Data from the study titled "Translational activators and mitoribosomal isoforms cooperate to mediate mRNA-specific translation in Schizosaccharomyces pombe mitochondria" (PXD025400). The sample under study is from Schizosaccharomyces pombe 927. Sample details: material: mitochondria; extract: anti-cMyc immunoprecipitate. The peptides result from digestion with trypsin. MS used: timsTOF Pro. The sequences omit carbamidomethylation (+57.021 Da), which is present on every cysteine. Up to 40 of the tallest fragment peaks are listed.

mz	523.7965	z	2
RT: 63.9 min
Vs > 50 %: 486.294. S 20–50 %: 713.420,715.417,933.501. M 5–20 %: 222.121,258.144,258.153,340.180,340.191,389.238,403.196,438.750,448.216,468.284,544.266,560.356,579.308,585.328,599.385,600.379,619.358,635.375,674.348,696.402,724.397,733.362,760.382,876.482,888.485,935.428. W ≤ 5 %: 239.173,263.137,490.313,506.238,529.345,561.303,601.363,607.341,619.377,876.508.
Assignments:
y(2)-18	258.144
y(3)	389.238
y(7)^2	438.750
b(4)	448.216
y(4)-18	468.284
y(4)	486.294
b(5)-17	544.266
b(5)	561.303
y(5)	599.385
y(6)-17	696.402
y(6)	713.420
y(7)	876.482
y(8)	933.501
Candidate: LGYNLPLEK [confident]
Elemental formula: C49H79N11O14 | Calculated mass: 1045.5808 Da | Mass error: -2.2 ppm | Bonds covered: 6 of 8 | Organism: Schizosaccharomyces pombe | Order taken from the database: L7-K9